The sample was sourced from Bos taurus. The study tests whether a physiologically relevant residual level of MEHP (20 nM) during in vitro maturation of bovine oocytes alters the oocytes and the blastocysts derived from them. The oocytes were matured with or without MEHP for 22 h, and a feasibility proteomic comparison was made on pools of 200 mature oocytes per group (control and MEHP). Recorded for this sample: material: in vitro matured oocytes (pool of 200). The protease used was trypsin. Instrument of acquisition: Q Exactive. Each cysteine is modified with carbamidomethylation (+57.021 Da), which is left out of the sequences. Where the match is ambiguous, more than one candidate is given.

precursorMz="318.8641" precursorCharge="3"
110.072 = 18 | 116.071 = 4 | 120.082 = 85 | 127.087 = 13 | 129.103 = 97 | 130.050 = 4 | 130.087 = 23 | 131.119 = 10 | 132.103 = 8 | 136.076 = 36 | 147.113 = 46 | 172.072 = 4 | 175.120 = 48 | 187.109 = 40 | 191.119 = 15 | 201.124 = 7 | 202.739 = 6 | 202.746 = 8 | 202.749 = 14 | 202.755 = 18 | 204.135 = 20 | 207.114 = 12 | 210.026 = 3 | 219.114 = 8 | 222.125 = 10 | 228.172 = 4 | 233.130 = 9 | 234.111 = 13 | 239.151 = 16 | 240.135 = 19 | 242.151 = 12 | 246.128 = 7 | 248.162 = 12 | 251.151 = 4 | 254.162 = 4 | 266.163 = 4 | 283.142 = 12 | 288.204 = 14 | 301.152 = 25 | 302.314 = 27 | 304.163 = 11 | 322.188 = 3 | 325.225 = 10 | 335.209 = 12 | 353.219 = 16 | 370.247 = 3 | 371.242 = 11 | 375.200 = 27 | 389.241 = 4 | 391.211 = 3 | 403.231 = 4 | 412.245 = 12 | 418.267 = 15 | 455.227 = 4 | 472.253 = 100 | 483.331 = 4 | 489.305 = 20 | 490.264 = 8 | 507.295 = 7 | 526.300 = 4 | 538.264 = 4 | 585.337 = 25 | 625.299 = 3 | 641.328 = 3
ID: LQKLPAER, 0.99
Modified residues: none
Formula: C42H75N13O12
Calculated monoisotopic mass: 953.5658 Da
Precursor mass error: +4.9 ppm
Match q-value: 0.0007
Taxon: Bos taurus
Precursor neutral mass: 953.570 Da
Labelled peaks:
y1: 175.12
b2: 242.15
y2: 304.16
b3-NH3: 353.22
b3: 370.25
y3: 375.20
y7-H2O++: 412.25
y4-NH3: 455.23
y4: 472.25
b4: 483.33
y5: 585.34